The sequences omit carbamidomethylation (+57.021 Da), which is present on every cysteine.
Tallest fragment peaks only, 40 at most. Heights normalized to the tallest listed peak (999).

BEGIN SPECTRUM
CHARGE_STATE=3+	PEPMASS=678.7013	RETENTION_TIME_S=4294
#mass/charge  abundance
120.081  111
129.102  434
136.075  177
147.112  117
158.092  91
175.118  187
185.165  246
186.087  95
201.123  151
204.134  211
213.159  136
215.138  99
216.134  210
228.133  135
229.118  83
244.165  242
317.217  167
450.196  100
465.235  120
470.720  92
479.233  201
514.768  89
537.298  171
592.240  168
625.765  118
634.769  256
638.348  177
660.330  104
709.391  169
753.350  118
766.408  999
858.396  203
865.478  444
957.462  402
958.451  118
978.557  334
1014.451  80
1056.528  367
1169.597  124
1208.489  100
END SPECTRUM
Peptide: SKSPQDTNVVIVGATGYIGK [secure, 99%]
Bonds covered: 12 of 19 | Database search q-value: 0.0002
Peak annotations: 147.112 [y1 +K] | 204.134 [y2 +G] | 317.217 [y3 +I] | 537.298 [y5 +GY] | 638.348 [y6 +T] | 709.391 [y7 +A] | 766.408 [y8 +G] | 865.478 [y9 +V] | 978.557 [y10 +I] | 216.134 [b2 +SK] | 858.396 [b8] | 957.462 [b9 +V] | 479.233 [b9++] | 1056.528 [b10 +V] | 129.102 [y1-H2O] | 470.720 [b9-NH3++] | 185.165 [internal-VI-CO] | 213.159 [internal-VI] | 228.133 [internal-VGA] | 136.075 [immonium Y]

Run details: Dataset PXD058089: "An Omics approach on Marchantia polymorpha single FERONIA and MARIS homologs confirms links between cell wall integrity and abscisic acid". Sample species: Marchantia polymorpha. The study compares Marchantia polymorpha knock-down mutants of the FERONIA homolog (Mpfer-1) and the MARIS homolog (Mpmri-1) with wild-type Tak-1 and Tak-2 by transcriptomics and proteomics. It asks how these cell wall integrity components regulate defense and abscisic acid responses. Conditions of this sample: run type: fraction series; material: thallus with rhizoids; pooled conditions: Tak-1, Tak-2, Mpfer-1, Mpmri-1; extract: strong cation exchange fractionation; fraction: SCX fraction 5. Proteins were digested with trypsin. The fragmentation method was HCD, and the measurements were made on Q Exactive Plus.